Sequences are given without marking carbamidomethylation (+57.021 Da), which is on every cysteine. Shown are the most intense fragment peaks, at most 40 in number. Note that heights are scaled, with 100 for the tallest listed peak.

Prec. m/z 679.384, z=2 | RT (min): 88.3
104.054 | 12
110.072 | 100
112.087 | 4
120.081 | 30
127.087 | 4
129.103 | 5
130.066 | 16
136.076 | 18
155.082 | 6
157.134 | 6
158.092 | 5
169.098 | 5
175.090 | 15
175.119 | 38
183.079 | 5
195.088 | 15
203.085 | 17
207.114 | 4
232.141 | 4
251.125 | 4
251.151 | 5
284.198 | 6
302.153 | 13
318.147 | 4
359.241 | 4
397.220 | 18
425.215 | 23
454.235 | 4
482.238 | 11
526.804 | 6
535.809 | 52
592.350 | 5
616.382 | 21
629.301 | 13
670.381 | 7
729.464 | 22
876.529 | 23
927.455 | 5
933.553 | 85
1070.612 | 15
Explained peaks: y1 +R at 175.119; y3 +LA at 359.241; y6 +SGL at 616.382; y7 +I at 729.464; y8 +F at 876.529; y9 +G at 933.553; y10 +H at 1070.612; y10^2+ at 535.809; y11^2+ +L at 592.350; b4 at 425.215; b5 +G at 482.238; b6 +F at 629.301; y1-NH3 at 158.092; y10-H2O^2+ at 526.804; a4 at 397.220; precursor-H2O^2+ at 670.381; int. HG at 195.088; int. LH at 251.151; int. GLL at 284.198; Imm-H at 110.072; Imm-R-NH3 at 112.087; Imm-F at 120.081
Candidate peptides:
1) SSLHGFISGLLAR (99%)
Monoisotopic mass: 1356.7514 Da; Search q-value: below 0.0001; Protein match: Regulatory protein, IclR (Pden_3248, A1B735); Location: 54-66

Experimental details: The sample derives from Paracoccus denitrificans PD1222. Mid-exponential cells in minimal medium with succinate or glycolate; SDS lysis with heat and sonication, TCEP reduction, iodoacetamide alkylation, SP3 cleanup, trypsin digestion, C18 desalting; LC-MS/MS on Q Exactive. The digestion used trypsin. MS used: Q Exactive.